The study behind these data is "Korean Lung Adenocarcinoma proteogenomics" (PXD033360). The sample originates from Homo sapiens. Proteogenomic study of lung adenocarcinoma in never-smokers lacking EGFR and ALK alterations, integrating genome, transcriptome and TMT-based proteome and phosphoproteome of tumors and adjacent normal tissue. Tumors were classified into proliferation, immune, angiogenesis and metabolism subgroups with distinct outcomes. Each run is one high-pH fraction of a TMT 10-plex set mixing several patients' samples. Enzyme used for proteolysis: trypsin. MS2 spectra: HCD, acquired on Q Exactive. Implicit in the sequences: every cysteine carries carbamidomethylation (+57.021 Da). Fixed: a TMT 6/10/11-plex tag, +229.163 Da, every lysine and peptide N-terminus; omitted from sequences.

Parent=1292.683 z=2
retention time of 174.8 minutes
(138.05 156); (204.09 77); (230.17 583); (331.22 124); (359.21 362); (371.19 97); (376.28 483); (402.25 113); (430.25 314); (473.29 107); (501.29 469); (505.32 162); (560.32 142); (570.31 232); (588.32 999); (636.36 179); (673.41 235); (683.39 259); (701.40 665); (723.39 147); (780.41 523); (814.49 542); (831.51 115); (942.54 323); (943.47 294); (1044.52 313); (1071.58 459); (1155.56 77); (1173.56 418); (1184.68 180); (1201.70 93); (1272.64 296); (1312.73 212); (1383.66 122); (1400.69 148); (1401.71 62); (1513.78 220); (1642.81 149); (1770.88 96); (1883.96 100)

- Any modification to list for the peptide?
  No, none to report.

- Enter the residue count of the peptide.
  The peptide is 19 residues long.

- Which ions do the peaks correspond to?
  376.28: y1 +K, 505.32: y2 +E, 636.36: y3 +M, 723.39: y4 +S, 780.41: y5 +G, 943.47: y6 +Y, 1044.52: y7 +T, 1173.56: y8 +E, 1272.64: y9 +V, 1400.69: y10 +Q, 1513.78: y11 +L, 1642.81: y12 +E, 1770.88: y13 +Q, 1883.96: y14 +L, 359.21: b1 +E, 430.25: b2 +A, 501.29: b3 +A, 588.32: b4 +S, 701.40: b5 +I, 814.49: b6 +L, 942.54: b7 +Q, 1071.58: b8 +E, 1184.68: b9 +L, 1312.73: b10 +Q, 1155.56: y8-H2O, 1383.66: y10-NH3, 570.31: b4-H2O, 683.39: b5-H2O, 331.22: a1, 402.25: a2, 473.29: a3, 560.32: a4, 673.41: a5, 371.19: internal LQE, 230.17: whole tag

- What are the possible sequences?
  * EAASILQELQVETYGSMEK - almost certain, 99%

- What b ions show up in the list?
  b1, b2, b3, b4, b5, b6, b7, b8, b9 and b10.